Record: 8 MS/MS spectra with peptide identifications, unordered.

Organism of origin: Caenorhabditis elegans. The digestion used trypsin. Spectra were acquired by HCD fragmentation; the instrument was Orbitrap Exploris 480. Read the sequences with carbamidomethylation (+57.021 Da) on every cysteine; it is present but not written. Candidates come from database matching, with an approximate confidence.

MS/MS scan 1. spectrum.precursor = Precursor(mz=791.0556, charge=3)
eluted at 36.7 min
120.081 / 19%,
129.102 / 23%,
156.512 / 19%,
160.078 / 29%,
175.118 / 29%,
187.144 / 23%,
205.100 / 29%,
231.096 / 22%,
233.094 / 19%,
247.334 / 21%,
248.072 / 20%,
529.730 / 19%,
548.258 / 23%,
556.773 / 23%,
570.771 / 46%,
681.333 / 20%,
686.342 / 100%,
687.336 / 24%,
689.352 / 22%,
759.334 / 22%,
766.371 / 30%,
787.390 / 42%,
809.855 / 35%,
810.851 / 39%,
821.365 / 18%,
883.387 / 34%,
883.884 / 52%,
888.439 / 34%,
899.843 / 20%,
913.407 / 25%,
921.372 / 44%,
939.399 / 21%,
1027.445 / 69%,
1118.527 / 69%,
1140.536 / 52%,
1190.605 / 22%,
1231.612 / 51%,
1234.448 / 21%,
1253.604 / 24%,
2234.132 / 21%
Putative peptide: HLETLDGM[+15.9949]NIITETTPENQAK, very likely
PTMs: oxidation on M8 | Bond coverage: 8 of 20 | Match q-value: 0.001 | Order not shown by the fragments: H1-G7, T12-E13, P16-K21
Matched peaks:
  686.342 y6
  787.390 y7
  888.439 y8
  1118.527 y10
  1231.612 y11
  766.371 b7
  913.407 b8
  1027.445 b9
  1140.536 b10
  570.771 b10^2
  1253.604 b11
  129.102 y1-H2O
  231.096 internal ET

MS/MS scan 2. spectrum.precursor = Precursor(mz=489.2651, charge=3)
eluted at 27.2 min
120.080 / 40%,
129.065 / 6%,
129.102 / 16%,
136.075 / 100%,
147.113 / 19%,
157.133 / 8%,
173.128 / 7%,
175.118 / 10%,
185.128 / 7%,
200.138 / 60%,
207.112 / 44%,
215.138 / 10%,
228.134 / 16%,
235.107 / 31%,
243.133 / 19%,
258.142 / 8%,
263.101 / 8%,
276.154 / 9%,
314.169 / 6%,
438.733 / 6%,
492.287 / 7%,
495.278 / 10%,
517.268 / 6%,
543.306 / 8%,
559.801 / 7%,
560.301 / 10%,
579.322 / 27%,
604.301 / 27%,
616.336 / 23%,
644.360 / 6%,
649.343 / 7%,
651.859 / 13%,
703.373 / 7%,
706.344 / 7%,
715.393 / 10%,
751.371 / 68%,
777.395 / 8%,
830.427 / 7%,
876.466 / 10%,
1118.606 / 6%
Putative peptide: YALELVQHHVEK, near certain
PTMs: none | Bond coverage: 9 of 11 | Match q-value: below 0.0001 | Order not shown by the fragments: H8-V10
Matched peaks:
  147.113 y1
  276.154 y2
  649.343 y5
  777.395 y6
  876.466 y7
  438.733 y7^2
  495.278 y8^2
  1118.606 y9
  559.801 y9^2
  616.336 y10^2
  651.859 y11^2
  235.107 b2
  129.102 y1-H2O
  258.142 y2-H2O
  207.112 a2
  157.133 internal AL-CO
  185.128 internal AL
  200.138 internal VQ-CO
  215.138 internal LE-CO
  228.134 internal VQ
  243.133 internal LE
  314.169 internal ALE
  136.075 Y immonium
  560.301 y9^2 isotope

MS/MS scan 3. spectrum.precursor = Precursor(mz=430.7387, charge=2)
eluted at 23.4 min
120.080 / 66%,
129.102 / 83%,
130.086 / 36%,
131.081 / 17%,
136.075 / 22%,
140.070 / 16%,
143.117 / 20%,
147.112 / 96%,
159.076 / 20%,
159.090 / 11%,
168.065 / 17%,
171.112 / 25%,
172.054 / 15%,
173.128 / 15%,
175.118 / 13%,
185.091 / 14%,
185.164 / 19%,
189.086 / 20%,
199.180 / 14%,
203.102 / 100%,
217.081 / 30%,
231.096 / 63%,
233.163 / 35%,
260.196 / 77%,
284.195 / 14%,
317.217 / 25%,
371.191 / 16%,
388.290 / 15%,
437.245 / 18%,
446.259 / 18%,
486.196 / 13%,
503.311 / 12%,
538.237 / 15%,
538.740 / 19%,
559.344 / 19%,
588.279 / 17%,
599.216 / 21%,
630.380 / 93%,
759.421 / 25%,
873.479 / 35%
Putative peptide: TEALEGLK, near certain
PTMs: none | Bond coverage: 7 of 7 | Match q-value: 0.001 | Order not shown by the fragments: none
Matched peaks:
  147.112 y1
  260.196 y2
  317.217 y3
  446.259 y4
  559.344 y5
  630.380 y6
  759.421 y7
  231.096 b2
  129.102 y1-H2O
  130.086 y1-NH3
  203.102 a2
  143.117 internal GL-CO
  171.112 internal GL
  371.191 internal ALEG

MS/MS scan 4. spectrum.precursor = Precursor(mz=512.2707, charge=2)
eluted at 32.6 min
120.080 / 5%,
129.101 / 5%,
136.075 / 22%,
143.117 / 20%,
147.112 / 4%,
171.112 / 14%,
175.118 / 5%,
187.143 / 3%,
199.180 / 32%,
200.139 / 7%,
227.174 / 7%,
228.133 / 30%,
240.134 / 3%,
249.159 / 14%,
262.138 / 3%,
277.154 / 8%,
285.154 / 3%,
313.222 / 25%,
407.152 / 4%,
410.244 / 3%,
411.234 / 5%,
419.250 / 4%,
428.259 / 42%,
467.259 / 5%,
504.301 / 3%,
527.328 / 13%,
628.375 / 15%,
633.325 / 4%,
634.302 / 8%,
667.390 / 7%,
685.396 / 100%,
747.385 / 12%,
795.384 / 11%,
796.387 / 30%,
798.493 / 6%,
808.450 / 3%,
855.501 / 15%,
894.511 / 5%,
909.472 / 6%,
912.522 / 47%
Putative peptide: YLISVADDK, very likely
PTMs: none | Bond coverage: 4 of 8 | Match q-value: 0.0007 | Order not shown by the fragments: Y1-L2, S4-D7
Matched peaks:
  147.112 y1
  262.138 y2
  634.302 y6
  747.385 y7
  277.154 b2
  129.101 y1-H2O
  249.159 a2
  136.075 Y immonium

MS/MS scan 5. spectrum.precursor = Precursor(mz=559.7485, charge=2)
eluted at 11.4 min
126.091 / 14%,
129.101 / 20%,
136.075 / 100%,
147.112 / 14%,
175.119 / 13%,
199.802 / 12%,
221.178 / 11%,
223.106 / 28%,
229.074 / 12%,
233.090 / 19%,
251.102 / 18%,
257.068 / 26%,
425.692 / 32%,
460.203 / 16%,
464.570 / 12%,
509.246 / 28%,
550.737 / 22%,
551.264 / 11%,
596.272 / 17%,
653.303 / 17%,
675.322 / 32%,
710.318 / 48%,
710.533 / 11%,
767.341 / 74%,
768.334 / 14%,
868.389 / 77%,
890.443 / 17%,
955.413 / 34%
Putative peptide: YSTGGGSGGGYR, near certain
PTMs: none | Bond coverage: 8 of 11 | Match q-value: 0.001 | Order not shown by the fragments: G8-Y11
Matched peaks:
  175.119 y1
  509.246 y5
  596.272 y6
  653.303 y7
  710.318 y8
  767.341 y9
  868.389 y10
  955.413 y11
  251.102 b2
  425.692 y10-H2O^2
  233.090 b2-H2O
  223.106 a2
  550.737 precursor-H2O^2
  136.075 Y immonium

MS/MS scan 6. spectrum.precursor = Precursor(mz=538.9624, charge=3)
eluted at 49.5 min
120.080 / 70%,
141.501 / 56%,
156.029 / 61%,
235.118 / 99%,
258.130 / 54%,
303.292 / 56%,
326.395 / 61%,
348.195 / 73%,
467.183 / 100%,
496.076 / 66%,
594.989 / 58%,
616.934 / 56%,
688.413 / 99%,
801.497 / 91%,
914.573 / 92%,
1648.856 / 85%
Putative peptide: HDVDPHLLGVFLPR, very likely
PTMs: none | Bond coverage: 4 of 13 | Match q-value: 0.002 | Order not shown by the fragments: H1-D4, P5-H6, G9-R14
Matched peaks:
  688.413 y6
  801.497 y7
  914.573 y8
  467.183 b4
  120.080 F immonium

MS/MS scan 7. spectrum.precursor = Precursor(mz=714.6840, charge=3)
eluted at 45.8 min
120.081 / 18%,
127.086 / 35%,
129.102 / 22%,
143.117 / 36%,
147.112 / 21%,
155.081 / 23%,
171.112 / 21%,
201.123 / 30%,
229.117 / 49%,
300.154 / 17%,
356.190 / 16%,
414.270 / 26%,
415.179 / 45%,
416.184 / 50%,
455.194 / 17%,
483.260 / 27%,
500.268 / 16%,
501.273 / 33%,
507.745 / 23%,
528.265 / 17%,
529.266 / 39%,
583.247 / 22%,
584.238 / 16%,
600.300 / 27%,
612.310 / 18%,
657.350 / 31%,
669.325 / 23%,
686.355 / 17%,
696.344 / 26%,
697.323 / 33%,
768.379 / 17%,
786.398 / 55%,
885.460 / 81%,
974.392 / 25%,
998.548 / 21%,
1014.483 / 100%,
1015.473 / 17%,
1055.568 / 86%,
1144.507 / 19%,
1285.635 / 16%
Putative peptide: TNQGACAVDGIGLVENEGPLK, very likely
PTMs: only the fixed ones | Bond coverage: 9 of 20 | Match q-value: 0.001 | Order not shown by the fragments: T1-Q3, G4-G10, N16-E17, G18-L20
Matched peaks:
  147.112 y1
  414.270 y4
  657.350 y6
  786.398 y7
  885.460 y8
  998.548 y9
  1055.568 y10
  600.300 y18^3
  974.392 b10
  1144.507 b12
  129.102 y1-H2O
  768.379 y7-H2O
  455.194 b5-NH3

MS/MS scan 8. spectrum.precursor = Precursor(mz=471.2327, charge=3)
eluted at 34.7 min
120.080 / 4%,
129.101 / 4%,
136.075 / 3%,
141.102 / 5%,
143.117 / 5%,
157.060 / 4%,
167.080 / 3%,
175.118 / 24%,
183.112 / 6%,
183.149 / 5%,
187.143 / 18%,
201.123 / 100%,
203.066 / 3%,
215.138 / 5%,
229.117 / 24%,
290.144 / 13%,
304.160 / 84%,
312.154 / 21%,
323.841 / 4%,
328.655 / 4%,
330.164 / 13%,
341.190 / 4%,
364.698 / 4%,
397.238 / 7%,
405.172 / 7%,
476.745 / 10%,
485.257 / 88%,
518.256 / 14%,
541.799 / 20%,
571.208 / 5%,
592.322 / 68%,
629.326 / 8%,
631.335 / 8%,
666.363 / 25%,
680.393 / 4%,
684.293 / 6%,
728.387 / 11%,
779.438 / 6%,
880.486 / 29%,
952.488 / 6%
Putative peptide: SDSGHSIPLLDDR, very likely
PTMs: none | Bond coverage: 8 of 12 | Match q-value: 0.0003 | Order not shown by the fragments: S1-D2, S3-S6
Matched peaks:
  175.118 y1
  290.144 y2
  405.172 y3
  518.256 y4
  631.335 y5
  728.387 y6
  364.698 y6^2
  203.066 b2
  571.208 b6
  684.293 b7